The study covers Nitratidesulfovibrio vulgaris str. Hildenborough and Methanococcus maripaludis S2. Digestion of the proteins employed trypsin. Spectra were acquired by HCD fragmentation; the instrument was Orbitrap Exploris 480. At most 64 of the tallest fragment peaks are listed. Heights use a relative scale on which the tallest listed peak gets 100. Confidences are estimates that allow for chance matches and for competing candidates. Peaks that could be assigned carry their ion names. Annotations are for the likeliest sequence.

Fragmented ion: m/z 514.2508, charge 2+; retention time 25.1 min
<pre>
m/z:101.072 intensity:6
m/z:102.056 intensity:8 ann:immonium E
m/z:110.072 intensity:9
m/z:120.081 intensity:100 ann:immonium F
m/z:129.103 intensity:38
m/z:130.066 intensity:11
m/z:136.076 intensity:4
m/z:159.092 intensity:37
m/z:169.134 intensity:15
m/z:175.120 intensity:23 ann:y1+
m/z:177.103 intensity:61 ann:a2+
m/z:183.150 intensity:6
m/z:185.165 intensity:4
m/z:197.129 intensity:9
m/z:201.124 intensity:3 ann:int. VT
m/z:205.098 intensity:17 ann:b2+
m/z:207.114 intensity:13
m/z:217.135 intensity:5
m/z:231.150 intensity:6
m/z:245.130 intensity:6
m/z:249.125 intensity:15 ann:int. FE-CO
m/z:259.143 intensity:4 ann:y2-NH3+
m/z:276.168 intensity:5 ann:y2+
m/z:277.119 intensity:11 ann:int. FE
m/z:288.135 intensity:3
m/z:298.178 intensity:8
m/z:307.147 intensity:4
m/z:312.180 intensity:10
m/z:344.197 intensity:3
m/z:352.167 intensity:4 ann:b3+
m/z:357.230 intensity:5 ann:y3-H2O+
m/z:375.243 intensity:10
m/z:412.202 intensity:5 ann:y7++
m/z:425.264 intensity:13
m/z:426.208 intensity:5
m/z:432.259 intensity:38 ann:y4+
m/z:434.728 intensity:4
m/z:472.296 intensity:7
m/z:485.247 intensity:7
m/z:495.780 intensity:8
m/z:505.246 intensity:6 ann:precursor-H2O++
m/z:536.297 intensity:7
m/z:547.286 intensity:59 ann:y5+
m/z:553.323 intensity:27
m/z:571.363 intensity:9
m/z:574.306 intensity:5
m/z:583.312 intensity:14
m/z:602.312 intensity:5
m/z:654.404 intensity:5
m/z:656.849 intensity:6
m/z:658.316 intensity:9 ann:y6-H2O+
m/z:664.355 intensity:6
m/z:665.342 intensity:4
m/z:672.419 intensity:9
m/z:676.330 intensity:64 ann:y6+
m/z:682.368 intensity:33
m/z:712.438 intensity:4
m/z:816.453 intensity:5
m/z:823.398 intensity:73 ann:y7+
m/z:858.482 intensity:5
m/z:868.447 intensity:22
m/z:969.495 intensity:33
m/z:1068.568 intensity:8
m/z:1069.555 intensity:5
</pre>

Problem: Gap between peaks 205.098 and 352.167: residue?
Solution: The peaks are 147.069 apart, matching phenylalanine (F) with residue mass 147.068.

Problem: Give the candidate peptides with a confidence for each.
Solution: GFFEDGVTR
Probability correct: 99%
Competing matches: none

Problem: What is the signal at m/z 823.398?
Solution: The ion y7+ gives the peak at m/z 823.398; it corresponds to the last 7 residues (FEDGVTR), charge 1+.

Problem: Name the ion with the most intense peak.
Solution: It is immonium F at m/z 120.081: the immonium ion of phenylalanine.